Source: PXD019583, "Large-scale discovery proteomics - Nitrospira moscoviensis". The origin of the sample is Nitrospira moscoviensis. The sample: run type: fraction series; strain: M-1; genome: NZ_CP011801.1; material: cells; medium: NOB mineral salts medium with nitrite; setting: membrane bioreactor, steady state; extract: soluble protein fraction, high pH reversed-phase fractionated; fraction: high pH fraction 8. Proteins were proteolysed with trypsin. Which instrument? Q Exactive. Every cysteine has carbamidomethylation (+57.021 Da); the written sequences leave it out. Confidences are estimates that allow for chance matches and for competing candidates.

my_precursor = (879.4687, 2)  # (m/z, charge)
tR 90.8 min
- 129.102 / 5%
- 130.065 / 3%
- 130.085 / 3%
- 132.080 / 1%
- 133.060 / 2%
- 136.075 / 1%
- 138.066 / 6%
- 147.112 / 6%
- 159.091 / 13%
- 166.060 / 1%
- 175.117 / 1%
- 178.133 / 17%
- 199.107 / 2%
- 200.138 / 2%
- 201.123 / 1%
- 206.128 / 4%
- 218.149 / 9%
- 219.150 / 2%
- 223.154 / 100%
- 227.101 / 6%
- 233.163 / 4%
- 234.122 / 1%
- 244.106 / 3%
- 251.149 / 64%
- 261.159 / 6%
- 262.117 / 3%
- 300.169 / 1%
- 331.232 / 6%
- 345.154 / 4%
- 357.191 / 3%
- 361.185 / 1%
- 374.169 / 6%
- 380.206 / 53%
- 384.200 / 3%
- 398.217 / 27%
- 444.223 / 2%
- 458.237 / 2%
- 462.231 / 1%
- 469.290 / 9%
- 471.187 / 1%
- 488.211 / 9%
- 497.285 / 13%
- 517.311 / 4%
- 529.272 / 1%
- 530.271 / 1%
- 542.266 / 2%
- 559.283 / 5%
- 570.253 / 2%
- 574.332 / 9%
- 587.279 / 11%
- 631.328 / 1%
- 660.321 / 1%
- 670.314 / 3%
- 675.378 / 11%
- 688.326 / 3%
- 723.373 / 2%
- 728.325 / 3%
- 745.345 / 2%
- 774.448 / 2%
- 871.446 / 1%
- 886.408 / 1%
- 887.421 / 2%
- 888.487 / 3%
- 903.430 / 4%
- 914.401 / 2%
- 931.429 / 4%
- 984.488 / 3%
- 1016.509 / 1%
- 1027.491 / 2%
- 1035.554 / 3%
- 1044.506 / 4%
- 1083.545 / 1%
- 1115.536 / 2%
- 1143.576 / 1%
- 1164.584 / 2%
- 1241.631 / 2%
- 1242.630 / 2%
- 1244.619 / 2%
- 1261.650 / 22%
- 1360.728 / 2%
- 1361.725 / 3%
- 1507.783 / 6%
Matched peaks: {"129.102": "y1-H2O", "130.085": "y1-NH3", "147.112": "y1", "159.091": "Imm-W", "199.107": "int(PE-CO)", "200.138": "y2-H2O", "201.123": "y2-NH3", "218.149": "y2", "219.150": "y2 M+1", "223.154": "a2", "227.101": "int(PE)", "233.163": "int(IF-CO)", "234.122": "int(FN-CO)", "244.106": "int(GW)", "251.149": "b2", "261.159": "int(IF)", "262.117": "int(FN)", "300.169": "int(WL)", "331.232": "y3", "345.154": "int(TGW)", "357.191": "int(GWL)", "361.185": "int(FNV)", "374.169": "int(PEF)", "380.206": "b3-H2O", "398.217": "b3", "444.223": "int(VTGW)", "458.237": "int(TGWL)", "462.231": "int(FNVT)", "469.290": "a4", "488.211": "int(PEFN)", "497.285": "b4", "517.311": "y4", "574.332": "y5", "587.279": "int(PEFNV)", "631.328": "y11 2+", "675.378": "y6", "688.326": "int(PEFNVT)", "723.373": "b6", "774.448": "y7", "888.487": "y8", "984.488": "b8", "1035.554": "y9", "1241.631": "b11", "1242.630": "b11 M+1", "1244.619": "y11-NH3", "1261.650": "y11", "1360.728": "y12", "1361.725": "y12 M+1", "1507.783": "y13"}
What it could be:
1. HIFVPEFNVTGWLAK - 99%
Elemental formula: C86H124N20O20
Calculated mass: 1756.9301 Da
Mass error: -4.1 ppm
Bond coverage: 12 of 14
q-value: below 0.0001
Taxon: Nitrospira moscoviensis
Observed mass: 1756.923 Da